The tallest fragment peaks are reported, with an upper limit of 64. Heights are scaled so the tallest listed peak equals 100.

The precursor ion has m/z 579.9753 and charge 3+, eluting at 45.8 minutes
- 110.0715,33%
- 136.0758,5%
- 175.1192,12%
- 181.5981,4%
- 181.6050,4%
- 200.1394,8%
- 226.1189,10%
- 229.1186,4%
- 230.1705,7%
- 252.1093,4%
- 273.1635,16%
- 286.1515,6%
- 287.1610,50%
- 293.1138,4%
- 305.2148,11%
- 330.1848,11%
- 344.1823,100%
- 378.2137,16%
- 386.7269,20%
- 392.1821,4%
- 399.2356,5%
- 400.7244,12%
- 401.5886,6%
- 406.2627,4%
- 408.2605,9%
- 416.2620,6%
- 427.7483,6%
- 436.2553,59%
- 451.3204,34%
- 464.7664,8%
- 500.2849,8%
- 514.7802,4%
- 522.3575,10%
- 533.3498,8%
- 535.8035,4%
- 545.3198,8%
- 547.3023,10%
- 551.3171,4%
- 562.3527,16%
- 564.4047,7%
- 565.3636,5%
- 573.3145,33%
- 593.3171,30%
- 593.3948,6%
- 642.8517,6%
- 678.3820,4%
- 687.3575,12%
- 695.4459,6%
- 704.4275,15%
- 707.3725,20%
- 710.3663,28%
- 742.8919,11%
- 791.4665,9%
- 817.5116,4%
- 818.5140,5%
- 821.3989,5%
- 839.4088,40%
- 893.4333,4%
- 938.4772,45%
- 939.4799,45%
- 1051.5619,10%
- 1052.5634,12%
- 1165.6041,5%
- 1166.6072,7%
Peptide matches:
  (tmtpro)-MHNIVEYMLQR 99%
Mods: a TMTpro tag on the N-terminus | Elemental formula: C70[13C]7H125N19[15N]2O20S2 | Calculated mass: 1736.9027 Da | Mass error: +0.8 ppm | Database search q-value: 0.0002 | Protein match: Transportin-1 (Tnpo1, Q8BFY9) | Residues: 262-272 | Species: Mus musculus | Observed mass: 1736.904 Da | Termini: one end was not made by the enzyme
Annotation:
imm H: 110.0715
imm Y: 136.0758
y1: 175.1192
int VE: 229.1186
int HN: 252.1093
y2-NH3: 286.1515
b2(2+): 287.1610
int EY: 293.1138
cleaved tag: 305.2148
b3(2+): 344.1823
int VEY: 392.1821
y3-NH3: 399.2356
b4(2+): 400.7244
a1: 408.2605
y3: 416.2620
b1: 436.2553
b6(2+): 514.7802
a2: 545.3198
y4: 547.3023
b2: 573.3145
b3: 687.3575
y5: 710.3663
y6-H2O: 821.3989
y6: 839.4088
y7: 938.4772
y7 13C: 939.4799
y8: 1051.5619
y8 13C: 1052.5634
y9: 1165.6041
y9 13C: 1166.6072

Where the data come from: Species: Mus musculus. Experimental condition: multiplex: pooled TMTpro-16plex channels of mixed experimental conditions. Digest: trypsin. Spectra were recorded on Orbitrap Eclipse using HCD fragmentation.